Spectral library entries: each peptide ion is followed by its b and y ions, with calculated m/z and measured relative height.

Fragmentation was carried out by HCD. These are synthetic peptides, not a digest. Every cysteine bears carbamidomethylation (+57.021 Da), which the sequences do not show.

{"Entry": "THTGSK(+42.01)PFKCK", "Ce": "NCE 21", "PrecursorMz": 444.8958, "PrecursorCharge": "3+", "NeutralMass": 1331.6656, "m_z": [239.114, 307.143, 327.664, 340.183, 435.238, 468.752, 497.263, 547.787, 582.307, 593.787, 616.316, 654.321, 679.360], "int": [35, 3, 3, 16, 5, 2, 18, 100, 3, 3, 1, 6, 30], "assignment": ["b2", "y2", "b6++", "y5++", "y3", "y7++", "y8++", "y9++", "y4", "b10++", "y10++", "b6", "y5"]}

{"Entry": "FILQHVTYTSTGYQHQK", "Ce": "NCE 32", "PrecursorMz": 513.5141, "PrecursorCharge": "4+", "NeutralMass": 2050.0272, "m_z": [147.113, 206.619, 261.160, 270.648, 275.171, 320.184, 352.180, 374.244, 380.690, 412.230, 420.242, 431.214, 474.730, 517.251, 525.254, 540.289, 559.938, 597.632, 606.786, 635.327, 635.648, 657.310, 703.352, 706.844, 738.430, 760.374, 775.373, 861.421, 948.453, 1049.501, 1212.564, 1313.612, 1412.680], "int": [33, 2, 56, 4, 41, 8, 13, 3, 32, 55, 2, 45, 30, 29, 24, 29, 3, 33, 11, 9, 11, 22, 30, 15, 3, 100, 42, 48, 48, 22, 5, 13, 2], "assignment": ["y1", "y3++", "b2", "y4++", "y2", "b5++", "y5++", "b3", "y6++", "y3", "b7++", "y7++", "y8++", "y13+++", "y9++", "y4", "y14+++", "y15+++", "y10++", "y16+++", "b16+++", "y11++", "y5", "y12++", "b6", "y6", "y13++", "y7", "y8", "y9", "y10", "y11", "y12"]}

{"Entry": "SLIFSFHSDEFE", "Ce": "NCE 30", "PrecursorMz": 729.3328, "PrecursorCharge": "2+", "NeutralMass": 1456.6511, "m_z": [148.060, 201.123, 295.129, 314.207, 763.289, 910.358, 997.390, 1034.494, 1144.458, 1163.537, 1257.542, 1310.605], "int": [52, 100, 38, 35, 25, 13, 64, 10, 76, 54, 32, 9], "assignment": ["y1", "b2", "y2", "b3", "y6", "y7", "y8", "b9", "y9", "b10", "y10", "b11"]}

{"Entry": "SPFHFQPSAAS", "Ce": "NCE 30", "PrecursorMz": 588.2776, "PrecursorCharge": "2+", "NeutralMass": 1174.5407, "m_z": [106.050, 177.087, 185.092, 248.124, 372.677, 421.203, 432.209, 464.719, 469.219, 500.238, 535.756, 616.288, 744.346, 928.431, 999.468, 1070.505], "int": [24, 51, 19, 4, 12, 10, 39, 31, 17, 56, 27, 24, 100, 13, 62, 10], "assignment": ["y1", "y2", "b2", "y3", "b6++", "b7++", "y5", "b8++", "b4", "b9++", "b10++", "b5", "b6", "b8", "b9", "b10"]}

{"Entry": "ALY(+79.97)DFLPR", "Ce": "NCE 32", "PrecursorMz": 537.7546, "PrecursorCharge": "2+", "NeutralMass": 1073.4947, "m_z": [175.119, 185.128, 272.172, 385.256, 428.158, 502.236, 532.324, 543.185, 647.351, 690.253, 890.381, 1003.465], "int": [5, 16, 38, 13, 9, 25, 24, 9, 32, 3, 100, 4], "assignment": ["y1", "b2", "y2", "y3", "b3", "y7++", "y4", "b4", "y5", "b5", "y6", "y7"]}

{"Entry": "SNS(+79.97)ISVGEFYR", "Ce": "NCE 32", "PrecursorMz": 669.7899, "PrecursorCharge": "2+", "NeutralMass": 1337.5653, "m_z": [175.119, 202.082, 338.182, 369.081, 429.211, 485.251, 614.293, 671.315, 770.383, 857.415, 970.499, 1137.498], "int": [7, 15, 5, 6, 1, 12, 6, 66, 25, 100, 14, 3], "assignment": ["y1", "b2", "y2", "b3", "y7++", "y3", "y4", "y5", "y6", "y7", "y8", "y9"]}

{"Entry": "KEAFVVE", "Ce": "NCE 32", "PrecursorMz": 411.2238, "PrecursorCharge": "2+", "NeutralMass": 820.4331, "m_z": [148.060, 247.129, 258.145, 329.182, 476.250, 575.319, 674.387], "int": [100, 21, 14, 12, 27, 60, 8], "assignment": ["y1", "y2", "b2", "b3", "b4", "b5", "b6"]}

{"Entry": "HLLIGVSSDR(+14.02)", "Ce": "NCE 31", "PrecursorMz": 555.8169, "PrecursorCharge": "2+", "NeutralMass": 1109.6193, "m_z": [189.135, 251.150, 364.234, 391.194, 477.318, 478.226, 534.340, 577.294, 633.408, 634.315, 747.400, 860.484, 922.499, 973.568], "int": [13, 73, 19, 1, 10, 6, 2, 4, 2, 42, 43, 100, 2, 26], "assignment": ["y1", "b2", "b3", "y3", "b4", "y4", "b5", "y5", "b6", "y6", "y7", "y8", "b9", "y9"]}

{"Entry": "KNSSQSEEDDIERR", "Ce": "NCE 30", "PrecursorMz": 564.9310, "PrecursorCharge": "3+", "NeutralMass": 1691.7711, "m_z": [166.114, 175.119, 243.145, 287.177, 331.220, 344.690, 402.204, 466.725, 574.763, 638.792, 682.308, 725.824, 782.845], "int": [38, 10, 5, 29, 5, 29, 10, 10, 10, 5, 14, 52, 100], "assignment": ["y2++", "y1", "b2", "y4++", "y2", "y5++", "y6++", "y7++", "y9++", "y10++", "y11++", "y12++", "y13++"]}

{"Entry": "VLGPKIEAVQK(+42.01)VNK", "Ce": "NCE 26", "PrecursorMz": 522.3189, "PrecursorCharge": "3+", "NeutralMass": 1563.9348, "m_z": [147.113, 213.160, 261.156, 270.181, 329.698, 360.224, 369.231, 379.232, 404.750, 530.330, 599.861, 603.366, 608.413, 648.388, 658.388, 676.898, 733.440, 737.456, 757.457, 808.493, 828.494, 907.561, 957.536, 1035.620, 1070.620], "int": [2, 13, 6, 2, 4, 6, 1, 3, 5, 13, 3, 6, 1, 7, 28, 100, 32, 4, 5, 30, 4, 7, 5, 2, 3], "assignment": ["y1", "b2", "y2", "b3", "y5++", "y3", "b7++", "y6++", "b8++", "y4", "y10++", "b11++", "b6", "y11++", "y5", "y12++", "y13++", "b7", "y6", "b8", "y7", "b9", "y8", "b10", "y9"]}

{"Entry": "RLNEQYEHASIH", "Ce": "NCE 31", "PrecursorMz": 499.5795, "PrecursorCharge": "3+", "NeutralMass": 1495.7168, "m_z": [156.077, 257.143, 269.161, 270.192, 282.648, 321.172, 347.169, 356.193, 384.235, 427.230, 428.701, 513.278, 535.754, 564.289, 571.273, 614.789, 641.337, 671.331, 693.331, 804.400, 856.395, 933.442], "int": [100, 3, 8, 3, 47, 8, 2, 21, 10, 38, 8, 30, 43, 41, 32, 52, 68, 8, 15, 26, 10, 39], "assignment": ["y1", "b4++", "y2", "b2", "y5++", "b5++", "y6++", "y3", "b3", "y4", "y7++", "b4", "b8++", "y5", "b9++", "b10++", "b5", "b11++", "y6", "b6", "y7", "b7"]}

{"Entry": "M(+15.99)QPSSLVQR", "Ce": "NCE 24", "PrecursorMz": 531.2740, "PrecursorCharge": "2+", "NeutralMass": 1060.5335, "m_z": [175.119, 276.101, 303.178, 393.727, 402.246, 515.330, 602.362, 689.394, 786.447, 914.505], "int": [2, 46, 2, 9, 3, 2, 3, 3, 100, 1], "assignment": ["y1", "b2", "y2", "y7++", "y3", "y4", "y5", "y6", "y7", "y8"]}

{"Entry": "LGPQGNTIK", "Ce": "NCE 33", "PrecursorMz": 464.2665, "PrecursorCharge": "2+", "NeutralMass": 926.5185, "m_z": [147.113, 171.113, 260.197, 330.687, 361.245, 379.214, 407.725, 475.287, 532.309, 660.367, 757.420, 814.442], "int": [35, 16, 6, 1, 7, 100, 15, 3, 57, 45, 22, 44], "assignment": ["y1", "b2", "y2", "y6++", "y3", "y7++", "y8++", "y4", "y5", "y6", "y7", "y8"]}